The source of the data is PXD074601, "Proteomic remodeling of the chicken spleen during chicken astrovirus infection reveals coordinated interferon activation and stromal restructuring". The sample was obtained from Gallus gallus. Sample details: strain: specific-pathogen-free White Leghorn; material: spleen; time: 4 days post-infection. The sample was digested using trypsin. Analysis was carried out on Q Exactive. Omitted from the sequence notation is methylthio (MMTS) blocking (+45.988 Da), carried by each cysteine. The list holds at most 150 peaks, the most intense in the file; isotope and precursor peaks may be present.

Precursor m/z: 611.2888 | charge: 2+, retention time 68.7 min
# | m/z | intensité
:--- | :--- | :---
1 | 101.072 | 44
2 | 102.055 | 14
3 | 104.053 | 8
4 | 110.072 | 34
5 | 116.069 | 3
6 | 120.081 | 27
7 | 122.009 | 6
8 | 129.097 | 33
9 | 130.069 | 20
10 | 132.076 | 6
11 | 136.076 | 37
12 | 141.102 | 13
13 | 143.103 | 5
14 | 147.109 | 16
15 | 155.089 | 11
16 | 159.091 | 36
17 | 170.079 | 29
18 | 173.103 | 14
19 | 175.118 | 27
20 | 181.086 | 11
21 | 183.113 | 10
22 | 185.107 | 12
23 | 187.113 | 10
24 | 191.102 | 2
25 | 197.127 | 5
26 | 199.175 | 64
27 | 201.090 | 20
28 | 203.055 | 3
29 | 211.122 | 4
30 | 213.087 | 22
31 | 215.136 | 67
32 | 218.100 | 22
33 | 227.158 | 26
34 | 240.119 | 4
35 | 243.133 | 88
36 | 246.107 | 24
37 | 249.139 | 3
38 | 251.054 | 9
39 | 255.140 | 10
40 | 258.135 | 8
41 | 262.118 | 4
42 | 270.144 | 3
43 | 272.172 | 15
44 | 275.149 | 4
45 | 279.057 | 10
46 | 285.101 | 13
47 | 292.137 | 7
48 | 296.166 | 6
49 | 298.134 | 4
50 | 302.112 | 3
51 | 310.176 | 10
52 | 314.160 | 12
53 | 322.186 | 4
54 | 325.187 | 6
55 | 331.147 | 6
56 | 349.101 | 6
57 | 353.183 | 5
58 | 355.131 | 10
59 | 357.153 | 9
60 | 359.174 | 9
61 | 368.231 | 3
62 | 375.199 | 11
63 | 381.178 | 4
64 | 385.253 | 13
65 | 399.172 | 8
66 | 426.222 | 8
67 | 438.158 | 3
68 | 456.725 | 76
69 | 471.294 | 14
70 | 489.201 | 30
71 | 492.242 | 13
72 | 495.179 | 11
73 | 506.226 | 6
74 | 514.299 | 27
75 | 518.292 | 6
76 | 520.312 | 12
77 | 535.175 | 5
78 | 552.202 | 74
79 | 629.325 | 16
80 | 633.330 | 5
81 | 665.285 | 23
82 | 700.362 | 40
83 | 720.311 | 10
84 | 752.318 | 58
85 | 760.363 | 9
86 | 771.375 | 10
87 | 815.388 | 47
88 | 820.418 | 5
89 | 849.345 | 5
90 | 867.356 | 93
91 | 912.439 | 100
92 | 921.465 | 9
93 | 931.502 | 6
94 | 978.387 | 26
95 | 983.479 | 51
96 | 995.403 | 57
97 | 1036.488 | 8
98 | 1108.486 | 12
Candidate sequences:
1) ILQDSLGGNCR | 99%
Modified residues: only the fixed ones
Elemental formula: C48H84N16O17S2
Theoretical neutral mass: 1220.5642 Da
Mass error: -0.9 ppm
Cleavages seen: 8 of 10
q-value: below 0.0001
Measured neutral mass: 1220.563 Da
Assigned peaks: imm Q = 101.072 | y(1) = 175.118 | y(3) = 438.158 | y(9)-H2O++ = 489.201 | y(4) = 495.179 | y(5)-NH3 = 535.175 | y(5) = 552.202 | y(6) = 665.285 | y(7) = 752.318 | y(9) = 995.403 | y(10) = 1108.486